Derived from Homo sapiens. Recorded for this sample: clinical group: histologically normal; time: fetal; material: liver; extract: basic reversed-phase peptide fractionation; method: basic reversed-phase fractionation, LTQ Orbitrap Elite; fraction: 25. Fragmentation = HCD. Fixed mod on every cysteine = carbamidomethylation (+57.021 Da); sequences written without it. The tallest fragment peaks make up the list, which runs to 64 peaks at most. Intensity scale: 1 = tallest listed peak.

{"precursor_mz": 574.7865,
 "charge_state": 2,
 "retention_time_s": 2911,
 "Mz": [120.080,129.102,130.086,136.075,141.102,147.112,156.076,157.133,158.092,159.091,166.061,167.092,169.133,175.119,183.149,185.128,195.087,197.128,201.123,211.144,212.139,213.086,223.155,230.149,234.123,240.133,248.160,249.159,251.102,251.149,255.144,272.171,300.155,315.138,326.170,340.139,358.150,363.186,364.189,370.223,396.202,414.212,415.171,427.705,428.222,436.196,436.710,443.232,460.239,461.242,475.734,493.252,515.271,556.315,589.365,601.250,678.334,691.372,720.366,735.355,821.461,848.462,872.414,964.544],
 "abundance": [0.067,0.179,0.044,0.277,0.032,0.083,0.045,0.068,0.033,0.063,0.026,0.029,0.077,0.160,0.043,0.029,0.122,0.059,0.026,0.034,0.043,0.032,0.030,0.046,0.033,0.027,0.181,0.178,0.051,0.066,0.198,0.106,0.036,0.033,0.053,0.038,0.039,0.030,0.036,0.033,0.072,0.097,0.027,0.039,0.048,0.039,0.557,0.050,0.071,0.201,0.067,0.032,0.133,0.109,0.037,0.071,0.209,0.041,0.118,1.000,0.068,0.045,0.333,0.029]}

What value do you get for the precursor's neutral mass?
1147.558 Da, calculated as (m/z − 1.00728) × 2.

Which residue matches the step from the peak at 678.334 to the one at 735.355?
The gap is 57.021, which matches glycine (G), residue mass 57.021.

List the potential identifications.
1) YLHGYGWPR 99%

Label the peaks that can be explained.
136.075 -> imm. Y; 158.092 -> y1-NH3; 159.091 -> imm. W; 167.092 -> internal HG-CO; 175.119 -> y1; 195.087 -> internal HG; 223.155 -> internal LH-CO; 249.159 -> a2; 251.149 -> internal LH; 255.144 -> y2-NH3; 272.171 -> y2; 358.150 -> internal HGY; 396.202 -> b3-H2O; 414.212 -> b3; 415.171 -> internal HGYG; 436.710 -> y7 2+; 493.252 -> y8 2+; 515.271 -> y4; 678.334 -> y5; 735.355 -> y6; 872.414 -> y7

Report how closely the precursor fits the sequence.
Against the calculated m/z of 574.7854, the error is +1.9 ppm.

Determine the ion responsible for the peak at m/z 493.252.
m/z 493.252 is identified as y8 2+, representing the last 8 residues (LHGYGWPR), charge 2+.

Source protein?
Peroxisomal bifunctional enzyme (EHHADH, Q08426), residues 650 to 658.

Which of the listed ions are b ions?
b3.